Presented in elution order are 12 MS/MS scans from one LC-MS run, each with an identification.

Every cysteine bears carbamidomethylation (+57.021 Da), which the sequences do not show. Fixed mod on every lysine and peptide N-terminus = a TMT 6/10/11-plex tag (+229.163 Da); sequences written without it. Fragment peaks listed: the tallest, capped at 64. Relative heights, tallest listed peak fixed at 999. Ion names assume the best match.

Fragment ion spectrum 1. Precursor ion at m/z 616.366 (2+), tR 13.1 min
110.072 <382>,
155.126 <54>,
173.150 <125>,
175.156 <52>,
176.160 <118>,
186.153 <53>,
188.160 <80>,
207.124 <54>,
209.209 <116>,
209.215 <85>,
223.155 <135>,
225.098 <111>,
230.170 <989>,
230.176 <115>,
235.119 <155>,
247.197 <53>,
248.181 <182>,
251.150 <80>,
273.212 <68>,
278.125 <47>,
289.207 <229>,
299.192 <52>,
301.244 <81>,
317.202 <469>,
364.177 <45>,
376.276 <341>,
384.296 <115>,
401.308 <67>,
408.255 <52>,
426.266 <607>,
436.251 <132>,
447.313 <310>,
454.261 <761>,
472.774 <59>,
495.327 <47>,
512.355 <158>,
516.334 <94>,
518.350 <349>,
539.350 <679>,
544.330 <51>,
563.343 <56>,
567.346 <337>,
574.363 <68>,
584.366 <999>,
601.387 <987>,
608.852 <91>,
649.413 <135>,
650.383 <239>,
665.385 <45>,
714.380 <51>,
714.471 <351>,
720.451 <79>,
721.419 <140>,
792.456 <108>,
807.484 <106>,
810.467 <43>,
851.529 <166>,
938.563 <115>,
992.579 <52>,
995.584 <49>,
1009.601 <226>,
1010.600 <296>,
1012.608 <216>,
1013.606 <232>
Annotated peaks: precursor-CH4SO 2+ at 584.366, intact tag at 230.170, y4-CH4SO at 601.387, b2 at 454.261, a3 at 539.350, a2 at 426.266, b1 at 317.202, immonium H at 110.072, y5-CH4SO at 714.471, y3 at 518.350, y1 at 376.276, b3 at 567.346, y2 at 447.313, b4-CH4SO at 650.383, a1 at 289.207, y6-CH4SO at 851.529, b5-CH4SO at 721.419, b2-H2O at 436.251, b6-CH4SO at 792.456, b4 at 714.380, y4 at 665.385
Interpretation: SHIM[Oxidation]AAK 99%
Mods: oxidation on M4 | Elemental formula: C48[13C]8H96N12[15N]2O14S | Intensity explained: 67%

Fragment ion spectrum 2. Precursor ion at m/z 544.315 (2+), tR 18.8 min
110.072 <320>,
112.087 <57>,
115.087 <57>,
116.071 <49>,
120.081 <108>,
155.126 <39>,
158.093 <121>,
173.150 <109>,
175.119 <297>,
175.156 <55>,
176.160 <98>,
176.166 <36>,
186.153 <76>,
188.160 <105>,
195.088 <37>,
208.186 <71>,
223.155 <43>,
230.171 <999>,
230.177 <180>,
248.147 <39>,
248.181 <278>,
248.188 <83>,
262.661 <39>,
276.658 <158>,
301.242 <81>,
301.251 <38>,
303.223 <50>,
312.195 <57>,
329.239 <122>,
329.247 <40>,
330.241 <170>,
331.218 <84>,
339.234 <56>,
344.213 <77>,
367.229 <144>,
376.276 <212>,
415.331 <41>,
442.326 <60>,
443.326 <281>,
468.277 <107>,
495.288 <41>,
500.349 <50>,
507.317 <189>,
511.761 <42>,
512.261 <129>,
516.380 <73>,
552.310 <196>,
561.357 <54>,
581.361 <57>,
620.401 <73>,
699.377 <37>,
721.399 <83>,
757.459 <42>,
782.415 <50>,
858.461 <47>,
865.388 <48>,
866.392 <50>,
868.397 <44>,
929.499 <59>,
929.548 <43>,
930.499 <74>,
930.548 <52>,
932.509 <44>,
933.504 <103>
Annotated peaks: intact tag at 230.171, immonium H at 110.072, y1 at 175.119, b3 at 552.310, b1 at 367.229, y1-NH3 at 158.093, immonium F at 120.081, y6 at 721.399, immonium R-NH3 at 112.087, a1 at 339.234, b5-H2O at 782.415, b4 at 699.377
Interpretation: HGQFTLR 85%
Mods: only the fixed ones | Elemental formula: C46[13C]4H79N14[15N]O12 | Intensity explained: 37%

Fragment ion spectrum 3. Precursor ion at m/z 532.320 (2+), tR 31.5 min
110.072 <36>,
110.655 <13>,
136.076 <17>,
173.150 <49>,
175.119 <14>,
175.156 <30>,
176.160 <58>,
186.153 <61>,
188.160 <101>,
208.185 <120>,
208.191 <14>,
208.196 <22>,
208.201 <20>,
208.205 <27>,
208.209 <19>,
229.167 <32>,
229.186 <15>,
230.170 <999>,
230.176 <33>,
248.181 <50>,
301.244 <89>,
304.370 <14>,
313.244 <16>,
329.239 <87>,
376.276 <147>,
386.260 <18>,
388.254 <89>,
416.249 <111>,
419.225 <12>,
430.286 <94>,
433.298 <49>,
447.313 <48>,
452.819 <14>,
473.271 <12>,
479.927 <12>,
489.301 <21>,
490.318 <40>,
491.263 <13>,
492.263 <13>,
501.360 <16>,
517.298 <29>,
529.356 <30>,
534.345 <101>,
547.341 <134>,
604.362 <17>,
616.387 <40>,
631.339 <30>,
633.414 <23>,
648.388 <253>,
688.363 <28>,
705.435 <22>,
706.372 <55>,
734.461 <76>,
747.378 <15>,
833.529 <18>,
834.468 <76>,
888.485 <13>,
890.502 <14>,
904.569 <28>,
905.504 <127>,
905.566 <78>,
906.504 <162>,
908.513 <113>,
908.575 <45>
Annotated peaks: intact tag at 230.170, y1 at 376.276, y4 at 547.341, y2 at 433.298, y3 at 490.318, b5 at 631.339, b3 at 517.298, b6 at 688.363, a3 at 489.301, y5 at 604.362
Interpretation: MVGGGGK 90%
Mods: only the fixed ones | Elemental formula: C40[13C]8H84N10[15N]2O12S | Intensity explained: 36%

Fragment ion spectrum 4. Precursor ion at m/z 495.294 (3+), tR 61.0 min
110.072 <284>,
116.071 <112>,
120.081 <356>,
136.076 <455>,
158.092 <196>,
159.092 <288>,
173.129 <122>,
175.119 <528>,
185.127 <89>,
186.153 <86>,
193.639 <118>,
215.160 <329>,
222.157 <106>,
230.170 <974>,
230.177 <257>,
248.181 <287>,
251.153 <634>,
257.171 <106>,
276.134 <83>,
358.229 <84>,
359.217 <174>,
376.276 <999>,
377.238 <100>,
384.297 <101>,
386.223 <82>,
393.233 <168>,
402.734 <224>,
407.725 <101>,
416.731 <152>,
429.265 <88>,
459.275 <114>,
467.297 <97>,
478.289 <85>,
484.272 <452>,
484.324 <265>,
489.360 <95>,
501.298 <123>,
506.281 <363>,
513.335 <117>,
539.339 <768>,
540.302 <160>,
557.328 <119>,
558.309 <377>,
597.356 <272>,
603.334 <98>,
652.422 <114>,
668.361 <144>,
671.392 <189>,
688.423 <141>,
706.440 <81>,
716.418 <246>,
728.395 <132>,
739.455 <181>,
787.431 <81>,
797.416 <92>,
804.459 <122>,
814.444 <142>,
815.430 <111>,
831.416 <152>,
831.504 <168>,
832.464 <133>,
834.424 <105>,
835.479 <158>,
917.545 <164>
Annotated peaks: y1 at 376.276, intact tag at 230.170, y2 at 539.339, b2 2+ at 251.153, immonium Y at 136.076, b2-NH3 at 484.272, b3-NH3 at 597.356, y4 at 739.455, b5 2+ at 416.731, b5-H2O at 814.444, b4-NH3 at 728.395, b2 at 501.298, b1 2+ at 193.639, y3 at 652.422, b5-NH3 at 815.430, b5-H2O 2+ at 407.725
Interpretation: RDIMSIYK 99%
Mods: only the fixed ones | Elemental formula: C61[13C]8H116N14[15N]2O17S | Intensity explained: 41%

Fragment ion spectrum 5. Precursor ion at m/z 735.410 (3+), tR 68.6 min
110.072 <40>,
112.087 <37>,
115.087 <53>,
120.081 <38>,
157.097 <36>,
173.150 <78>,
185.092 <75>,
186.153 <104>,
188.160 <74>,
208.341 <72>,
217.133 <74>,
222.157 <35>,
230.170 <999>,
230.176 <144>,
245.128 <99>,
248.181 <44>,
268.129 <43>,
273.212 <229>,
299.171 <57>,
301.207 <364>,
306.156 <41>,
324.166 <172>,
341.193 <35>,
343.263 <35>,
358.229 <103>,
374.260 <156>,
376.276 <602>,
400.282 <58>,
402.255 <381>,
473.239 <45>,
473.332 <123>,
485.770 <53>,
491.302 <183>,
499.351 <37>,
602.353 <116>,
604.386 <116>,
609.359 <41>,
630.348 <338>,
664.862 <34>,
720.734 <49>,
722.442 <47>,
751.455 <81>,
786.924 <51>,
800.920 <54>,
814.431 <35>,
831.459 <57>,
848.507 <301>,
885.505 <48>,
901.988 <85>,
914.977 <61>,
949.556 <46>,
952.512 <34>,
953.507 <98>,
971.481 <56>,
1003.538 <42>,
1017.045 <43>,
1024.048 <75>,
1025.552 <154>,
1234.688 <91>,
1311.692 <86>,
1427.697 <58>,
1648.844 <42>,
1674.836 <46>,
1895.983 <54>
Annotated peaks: intact tag at 230.170, y1 at 376.276, b2 at 402.255, b1 at 301.207, b4 at 630.348, y5 at 848.507, a1 at 273.212, y2 at 491.302, a2 at 374.260, a4 at 602.353, y3 at 604.386, internal-PF at 245.128, b7-NH3 at 953.507, y9 at 1234.688, y14 2+ at 901.988, y4 at 751.455, internal-PS at 185.092, internal-PF-CO at 217.133, b15 2+ at 914.977, b13 2+ at 800.920, b7 2+ at 485.770, y6 at 949.556, internal-PFID at 473.239, immonium F at 120.081, immonium R-NH3 at 112.087, internal-PS-CO at 157.097, b6 at 814.431, internal-PSR at 341.193, y15 2+ at 952.512
Interpretation: ATPMPSRPSTTPFIDK 99%
Mods: only the fixed ones | Elemental formula: C93[13C]8H164N22[15N]2O28S | Intensity explained: 68%

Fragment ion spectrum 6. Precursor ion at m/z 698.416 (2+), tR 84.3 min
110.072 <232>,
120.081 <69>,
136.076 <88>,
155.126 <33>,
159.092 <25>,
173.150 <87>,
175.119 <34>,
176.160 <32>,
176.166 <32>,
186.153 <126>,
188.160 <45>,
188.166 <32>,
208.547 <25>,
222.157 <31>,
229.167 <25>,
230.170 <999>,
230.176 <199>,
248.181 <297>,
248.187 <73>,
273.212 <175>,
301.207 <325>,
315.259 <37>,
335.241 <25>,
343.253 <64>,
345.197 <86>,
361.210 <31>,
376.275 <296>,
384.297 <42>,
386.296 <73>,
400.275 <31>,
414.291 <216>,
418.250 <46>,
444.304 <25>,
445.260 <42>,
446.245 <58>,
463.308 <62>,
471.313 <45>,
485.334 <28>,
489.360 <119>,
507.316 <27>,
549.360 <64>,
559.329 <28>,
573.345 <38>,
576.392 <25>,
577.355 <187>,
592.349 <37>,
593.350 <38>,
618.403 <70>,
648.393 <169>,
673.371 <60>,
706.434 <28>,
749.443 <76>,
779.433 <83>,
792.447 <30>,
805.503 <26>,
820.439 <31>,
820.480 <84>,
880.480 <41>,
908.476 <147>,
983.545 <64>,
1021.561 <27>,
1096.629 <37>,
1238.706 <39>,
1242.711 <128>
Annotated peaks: intact tag at 230.170, y1 at 376.275, b1 at 345.197, y5-NH3 at 820.480, immonium F at 120.081, y2 at 463.308, b4 at 673.371, b2 at 446.245, a2 at 418.250, b5 at 820.439, a5 at 792.447, y4-NH3 at 706.434, b3 at 559.329, y3 at 576.392
Interpretation: DTINFLSK 90%
Mods: only the fixed ones | Elemental formula: C58[13C]8H108N12[15N]2O18 | Intensity explained: 32%

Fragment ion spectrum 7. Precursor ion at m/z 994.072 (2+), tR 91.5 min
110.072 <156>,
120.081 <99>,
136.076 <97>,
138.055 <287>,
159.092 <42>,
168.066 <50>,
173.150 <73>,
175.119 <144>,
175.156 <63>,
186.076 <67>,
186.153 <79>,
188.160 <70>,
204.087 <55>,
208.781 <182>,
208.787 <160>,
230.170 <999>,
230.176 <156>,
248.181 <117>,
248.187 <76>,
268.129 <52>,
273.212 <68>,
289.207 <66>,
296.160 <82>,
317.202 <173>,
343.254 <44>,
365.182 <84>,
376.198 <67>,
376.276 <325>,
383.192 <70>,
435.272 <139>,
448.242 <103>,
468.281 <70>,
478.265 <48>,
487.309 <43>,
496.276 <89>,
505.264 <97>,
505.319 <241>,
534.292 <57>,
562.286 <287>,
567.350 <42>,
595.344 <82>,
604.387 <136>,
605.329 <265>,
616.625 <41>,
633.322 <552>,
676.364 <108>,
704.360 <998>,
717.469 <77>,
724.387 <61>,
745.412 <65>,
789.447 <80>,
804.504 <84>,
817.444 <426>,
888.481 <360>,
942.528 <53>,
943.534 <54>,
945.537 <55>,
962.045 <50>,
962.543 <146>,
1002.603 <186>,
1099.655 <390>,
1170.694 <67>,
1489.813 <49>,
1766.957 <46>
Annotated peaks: intact tag at 230.170, b6 at 704.360, b5 at 633.322, b7 at 817.444, y8 at 1099.655, b8 at 888.481, y1 at 376.276, b4 at 562.286, a5 at 605.329, y2 at 505.319, y7 at 1002.603, b1 at 317.202, y3 at 604.387, a6 at 676.364, b2 at 448.242, b3 at 505.264, internal-PPTSL at 496.276, y5 at 804.504, internal-PPTSLV at 595.344, internal-PPT at 296.160, a7 at 789.447, y4 at 717.469, internal-PPTS at 383.192, y9 at 1170.694, a1 at 289.207, a4 at 534.292, y2-H2O at 487.309
Interpretation: SMGGAAIAPPTSLVEK 99%
Mods: only the fixed ones | Elemental formula: C82[13C]8H153N19[15N]2O26S | Intensity explained: 67%

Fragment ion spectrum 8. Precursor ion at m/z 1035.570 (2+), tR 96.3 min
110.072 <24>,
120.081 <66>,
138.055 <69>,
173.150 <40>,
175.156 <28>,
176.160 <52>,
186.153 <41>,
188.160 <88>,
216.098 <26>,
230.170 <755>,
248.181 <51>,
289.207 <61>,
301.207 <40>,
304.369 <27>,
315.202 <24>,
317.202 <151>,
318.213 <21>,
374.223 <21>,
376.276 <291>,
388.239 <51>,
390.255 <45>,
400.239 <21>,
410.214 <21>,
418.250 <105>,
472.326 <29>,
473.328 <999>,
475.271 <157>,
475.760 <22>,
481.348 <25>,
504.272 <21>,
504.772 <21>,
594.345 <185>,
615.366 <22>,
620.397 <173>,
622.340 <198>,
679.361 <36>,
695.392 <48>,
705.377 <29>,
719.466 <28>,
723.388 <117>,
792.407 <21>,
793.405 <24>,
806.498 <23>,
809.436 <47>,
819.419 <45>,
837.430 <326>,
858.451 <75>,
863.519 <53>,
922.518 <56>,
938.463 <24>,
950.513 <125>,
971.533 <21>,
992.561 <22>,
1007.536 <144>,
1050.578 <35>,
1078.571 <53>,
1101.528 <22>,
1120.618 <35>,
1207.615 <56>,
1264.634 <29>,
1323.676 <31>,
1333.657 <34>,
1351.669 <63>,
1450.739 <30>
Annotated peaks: y2 at 473.328, intact tag at 230.170, b6 at 837.430, y1 at 376.276, b4 at 622.340, a4 at 594.345, y3 at 620.397, b3 at 475.271, b1 at 317.202, b8 at 1007.536, b7 at 950.513, b5 at 723.388, b2 at 418.250, immonium F at 120.081, b12 at 1351.669, a1 at 289.207, b10 at 1207.615, a7 at 922.518, b9 at 1078.571, y6 at 863.519, a5 at 695.392, a6 at 809.436, a2 at 390.255, b6-H2O at 819.419, a9 at 1050.578, y9 at 1120.618, b12-H2O at 1333.657, a12 at 1323.676, b13 at 1450.739, b5-H2O at 705.377, b11 at 1264.634, y4 at 719.466, internal-TN at 216.098, y5 at 806.498, y7 at 992.561, b2-H2O at 400.239
Interpretation: STGFTNLGAEGSVFPK 99%
Mods: only the fixed ones | Elemental formula: C88[13C]8H150N20[15N]2O28 | Intensity explained: 83%

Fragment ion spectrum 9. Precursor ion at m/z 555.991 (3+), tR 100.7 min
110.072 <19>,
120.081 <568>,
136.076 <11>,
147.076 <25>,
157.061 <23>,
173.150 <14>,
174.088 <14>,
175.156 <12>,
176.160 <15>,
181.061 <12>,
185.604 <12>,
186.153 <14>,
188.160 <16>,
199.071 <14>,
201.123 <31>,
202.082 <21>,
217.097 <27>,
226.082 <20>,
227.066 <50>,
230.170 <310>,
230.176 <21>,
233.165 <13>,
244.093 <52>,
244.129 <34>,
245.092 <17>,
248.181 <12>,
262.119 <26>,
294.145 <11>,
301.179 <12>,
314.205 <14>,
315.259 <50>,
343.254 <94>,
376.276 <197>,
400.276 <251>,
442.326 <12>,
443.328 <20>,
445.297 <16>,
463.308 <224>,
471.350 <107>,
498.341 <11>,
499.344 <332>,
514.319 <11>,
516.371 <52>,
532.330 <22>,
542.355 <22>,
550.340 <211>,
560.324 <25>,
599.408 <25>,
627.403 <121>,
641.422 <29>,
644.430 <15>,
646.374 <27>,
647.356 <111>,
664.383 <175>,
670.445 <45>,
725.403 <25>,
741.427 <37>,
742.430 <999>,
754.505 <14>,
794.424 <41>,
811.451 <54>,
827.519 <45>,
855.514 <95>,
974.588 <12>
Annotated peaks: b5 at 742.430, immonium F at 120.081, b3 at 499.344, intact tag at 230.170, b2 at 400.276, y2 at 463.308, y3 at 550.340, y1 at 376.276, y4 at 664.383, b4 at 627.403, y4-NH3 at 647.356, a3 at 471.350, b6 at 855.514, b1 at 343.254, y5 at 811.451, internal-QD at 244.093, a1 at 315.259, a6 at 827.519, y5-NH3 at 794.424, y4-H2O at 646.374, internal-FN at 262.119, a4 at 599.408, b5-NH3 at 725.403, y3-H2O at 532.330, internal-NS at 202.082, y2-H2O at 445.297, internal-NS-CO at 174.088
Interpretation: LGVQDLFNSSK 99%
Mods: only the fixed ones | Elemental formula: C69[13C]8H126N16[15N]2O22 | Intensity explained: 85%

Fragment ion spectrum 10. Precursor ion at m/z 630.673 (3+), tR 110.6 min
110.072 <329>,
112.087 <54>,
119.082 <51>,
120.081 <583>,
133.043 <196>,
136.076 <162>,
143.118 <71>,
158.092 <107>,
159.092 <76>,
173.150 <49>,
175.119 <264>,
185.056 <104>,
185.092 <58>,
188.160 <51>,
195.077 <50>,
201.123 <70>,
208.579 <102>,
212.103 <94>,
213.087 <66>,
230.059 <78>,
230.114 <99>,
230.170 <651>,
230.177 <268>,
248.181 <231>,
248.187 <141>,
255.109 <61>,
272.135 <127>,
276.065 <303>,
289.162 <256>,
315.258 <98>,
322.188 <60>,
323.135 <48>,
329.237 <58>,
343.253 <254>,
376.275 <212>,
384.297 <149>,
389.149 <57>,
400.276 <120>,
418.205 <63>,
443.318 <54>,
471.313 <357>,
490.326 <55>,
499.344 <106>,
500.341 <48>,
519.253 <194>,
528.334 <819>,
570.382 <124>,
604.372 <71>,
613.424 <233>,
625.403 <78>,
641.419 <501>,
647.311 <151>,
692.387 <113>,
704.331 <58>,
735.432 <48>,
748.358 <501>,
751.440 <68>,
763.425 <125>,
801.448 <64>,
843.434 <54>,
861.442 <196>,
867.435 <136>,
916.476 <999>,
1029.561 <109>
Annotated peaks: b6 at 916.476, b3 at 528.334, intact tag at 230.170, y6 at 748.358, b4 at 641.419, b2 at 471.313, internal-CD at 276.065, y1 at 175.119, y2 at 289.162, b1 at 343.253, a4 at 613.424, immonium C(cam) at 133.043, y7 at 861.442, y4 at 519.253, y5 at 647.311, y2-NH3 at 272.135, b7 at 1029.561, y1-NH3 at 158.092, internal-TQ at 230.114, a1 at 315.258, internal-TQ-H2O at 212.103, b5 at 801.448, y3 at 418.205, internal-ICD at 389.149, a2 at 443.318, y7-H2O at 843.434, immonium R-NH3 at 112.087, a3 at 500.341
Interpretation: LQGICDLLTQTENR 99%
Mods: only the fixed ones | Elemental formula: C76[13C]4H137N22[15N]O27S | Intensity explained: 62%

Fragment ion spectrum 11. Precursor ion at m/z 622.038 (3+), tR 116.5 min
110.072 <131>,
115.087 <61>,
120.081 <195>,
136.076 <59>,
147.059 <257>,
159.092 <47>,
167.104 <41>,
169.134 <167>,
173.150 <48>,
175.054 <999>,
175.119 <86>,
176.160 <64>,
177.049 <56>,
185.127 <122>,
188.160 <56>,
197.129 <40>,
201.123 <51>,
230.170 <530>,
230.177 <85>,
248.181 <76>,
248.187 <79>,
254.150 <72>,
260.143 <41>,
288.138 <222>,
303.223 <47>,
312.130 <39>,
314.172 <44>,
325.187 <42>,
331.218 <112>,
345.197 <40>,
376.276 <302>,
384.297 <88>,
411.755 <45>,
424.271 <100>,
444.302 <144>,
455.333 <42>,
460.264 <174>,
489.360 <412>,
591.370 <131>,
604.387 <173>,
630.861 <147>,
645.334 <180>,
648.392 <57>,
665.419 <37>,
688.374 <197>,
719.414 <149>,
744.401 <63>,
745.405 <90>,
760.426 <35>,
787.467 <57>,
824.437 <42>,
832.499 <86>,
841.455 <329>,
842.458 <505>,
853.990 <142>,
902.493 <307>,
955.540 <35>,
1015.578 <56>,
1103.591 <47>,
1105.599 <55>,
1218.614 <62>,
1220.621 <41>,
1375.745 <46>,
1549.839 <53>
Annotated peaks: intact tag at 230.170, y2 at 489.360, b6-NH3 at 902.493, y1 at 376.276, b10 2+ at 688.374, immonium F at 120.081, b6 2+ at 460.264, y3 at 604.387, y4 at 719.414, b9 2+ at 630.861, b2 at 444.302, b3 at 591.370, b1 at 331.218, y5 at 832.499, b4 at 648.392, b5-NH3 at 787.467, b7-NH3 at 1015.578, a1 at 303.223, b10 at 1375.745
Interpretation: TLFGRDLLDDLK 99%
Mods: only the fixed ones | Elemental formula: C79[13C]8H144N18[15N]2O24 | Intensity explained: 40%

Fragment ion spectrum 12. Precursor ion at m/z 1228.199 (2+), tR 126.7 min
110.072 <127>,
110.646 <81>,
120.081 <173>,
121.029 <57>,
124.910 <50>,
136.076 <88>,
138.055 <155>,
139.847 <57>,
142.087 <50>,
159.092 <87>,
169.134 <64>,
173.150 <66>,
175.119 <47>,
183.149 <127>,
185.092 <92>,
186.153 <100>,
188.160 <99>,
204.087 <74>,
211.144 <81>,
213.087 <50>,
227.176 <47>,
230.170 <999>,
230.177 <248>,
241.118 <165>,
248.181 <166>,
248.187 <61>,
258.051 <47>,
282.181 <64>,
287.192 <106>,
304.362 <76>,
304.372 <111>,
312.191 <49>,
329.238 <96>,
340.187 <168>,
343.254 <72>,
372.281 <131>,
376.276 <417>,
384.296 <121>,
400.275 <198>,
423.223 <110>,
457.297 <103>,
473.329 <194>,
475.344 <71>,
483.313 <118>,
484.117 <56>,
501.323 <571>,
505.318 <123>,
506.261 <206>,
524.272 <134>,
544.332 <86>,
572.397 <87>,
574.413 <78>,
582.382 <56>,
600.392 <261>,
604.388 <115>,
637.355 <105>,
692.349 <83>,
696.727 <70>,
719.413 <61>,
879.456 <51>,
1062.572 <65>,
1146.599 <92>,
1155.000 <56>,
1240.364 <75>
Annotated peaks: intact tag at 230.170, b3 at 501.323, y1 at 376.276, b4 at 600.392, b2 at 400.275, a3 at 473.329, a2 at 372.281, y2 at 505.318, b3-H2O at 483.313, y3 at 604.388, b1 at 287.192, y8 at 1146.599, a4 at 572.397, immonium W at 159.092, internal-PIA at 282.181, y4 at 719.413, b4-H2O at 582.382
Interpretation: GLTVPIASIDIPSGWDVEK 99%
Mods: only the fixed ones | Elemental formula: C107[13C]8H185N23[15N]2O33 | Intensity explained: 45%

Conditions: Sample species: Homo sapiens. The peptides result from digestion with trypsin. MS2 spectra: HCD, acquired on Q Exactive HF.